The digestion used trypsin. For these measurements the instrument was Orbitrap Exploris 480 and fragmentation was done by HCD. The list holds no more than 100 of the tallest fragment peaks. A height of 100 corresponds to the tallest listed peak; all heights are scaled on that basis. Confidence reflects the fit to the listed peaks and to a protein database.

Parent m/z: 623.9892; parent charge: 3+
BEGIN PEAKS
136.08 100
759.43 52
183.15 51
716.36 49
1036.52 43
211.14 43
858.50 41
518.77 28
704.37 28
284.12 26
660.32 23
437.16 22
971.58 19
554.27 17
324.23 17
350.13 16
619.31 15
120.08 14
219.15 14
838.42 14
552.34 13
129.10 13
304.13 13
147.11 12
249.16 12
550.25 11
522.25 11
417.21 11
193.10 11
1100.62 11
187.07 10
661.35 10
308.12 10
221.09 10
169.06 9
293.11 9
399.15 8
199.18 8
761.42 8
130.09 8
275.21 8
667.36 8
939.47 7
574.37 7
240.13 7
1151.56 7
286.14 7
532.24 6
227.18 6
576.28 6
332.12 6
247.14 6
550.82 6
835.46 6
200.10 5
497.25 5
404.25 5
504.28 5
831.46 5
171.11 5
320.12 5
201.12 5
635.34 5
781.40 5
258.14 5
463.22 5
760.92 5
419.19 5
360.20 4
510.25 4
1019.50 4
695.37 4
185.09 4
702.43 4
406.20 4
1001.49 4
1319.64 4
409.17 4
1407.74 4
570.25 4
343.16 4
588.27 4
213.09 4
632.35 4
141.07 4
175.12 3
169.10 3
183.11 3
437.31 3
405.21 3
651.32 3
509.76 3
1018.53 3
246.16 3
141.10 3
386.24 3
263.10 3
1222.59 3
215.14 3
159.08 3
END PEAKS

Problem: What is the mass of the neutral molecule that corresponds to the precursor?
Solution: 1868.946 Da; that is (m/z − 1.00728) times 3.

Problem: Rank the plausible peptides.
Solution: EGYISGYEIVGQGIEKK
ID confidence: 99%

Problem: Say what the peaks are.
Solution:
| m/z | ion |
|---|---|
| 129.10 | y1-H2O |
| 130.09 | y1-NH3 |
| 136.08 | immonium Y |
| 147.11 | y1 |
| 159.08 | a2 |
| 169.06 | b2-H2O |
| 187.07 | b2 |
| 240.13 | internal ISG-H2O |
| 258.14 | internal ISG |
| 275.21 | y2 |
| 308.12 | internal SGY |
| 332.12 | b3-H2O |
| 350.13 | b3 |
| 386.24 | y3-H2O |
| 404.25 | y3 |
| 406.20 | internal YEI |
| 437.16 | internal SGYE |
| 463.22 | b4 |
| 532.24 | b5-H2O |
| 550.25 | b5 |
| 550.82 | y10++ |
| 632.35 | y11++ |
| 695.37 | y13-H2O++ |
| 704.37 | y13++ |
| 759.43 | y7 |
| 760.92 | y14++ |
| 761.42 | y14++ 13C |
| 858.50 | y8 |
| 971.58 | y9 |
| 1100.62 | y10 |
| 1407.74 | y13 |
Looks chimeric with: VFDGIPPPYDK (2+), giving b2 247.14, b4 419.19, y4 522.25, y5 619.31, y6 716.36, y9 1001.49